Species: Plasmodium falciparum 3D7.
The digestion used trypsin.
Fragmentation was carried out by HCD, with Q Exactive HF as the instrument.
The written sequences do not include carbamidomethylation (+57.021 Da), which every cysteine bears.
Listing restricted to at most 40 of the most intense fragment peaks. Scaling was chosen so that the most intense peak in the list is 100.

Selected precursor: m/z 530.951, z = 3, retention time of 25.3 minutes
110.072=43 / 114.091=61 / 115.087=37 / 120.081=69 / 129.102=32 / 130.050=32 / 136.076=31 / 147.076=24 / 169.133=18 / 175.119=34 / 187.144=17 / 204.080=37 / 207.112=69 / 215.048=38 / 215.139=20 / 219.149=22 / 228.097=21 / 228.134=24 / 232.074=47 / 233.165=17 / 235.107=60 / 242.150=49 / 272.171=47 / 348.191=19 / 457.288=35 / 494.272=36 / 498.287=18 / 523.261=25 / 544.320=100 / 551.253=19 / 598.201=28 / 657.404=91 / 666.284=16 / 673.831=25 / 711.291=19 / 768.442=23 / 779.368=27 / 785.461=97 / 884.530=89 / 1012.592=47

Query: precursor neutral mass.
(m/z − 1.00728) × 3 = 1589.831 Da.

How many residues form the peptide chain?
14 residues in total.

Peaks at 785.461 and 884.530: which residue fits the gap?
The step is 99.069; valine (V) has residue mass 99.068 and matches it.

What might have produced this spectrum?
ACSFLQVQLSGKPR
Chance of being right: 99%

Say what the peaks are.
544.320	y5
785.461	y7
657.404	y6
884.530	y8
207.112	int. SF-CO
120.081	imm F
235.107	int. SF
242.150	int. LQ
272.171	y2
1012.592	y9
232.074	b2
204.080	a2
457.288	y4
175.119	y1
228.134	int. QV
768.442	y7-NH3
348.191	int. SFL
498.287	y9-NH3(2+)

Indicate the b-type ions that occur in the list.
b2.

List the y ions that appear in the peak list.
y1, y2, y4, y5, y6, y7, y8 and y9.

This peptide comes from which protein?
Heat shock protein 101 (PF3D7_1116800, Q8IIJ8), residues 426 to 439.

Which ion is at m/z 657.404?
At m/z 657.404: y6, corresponding to the last 6 residues (LSGKPR), charge 1+.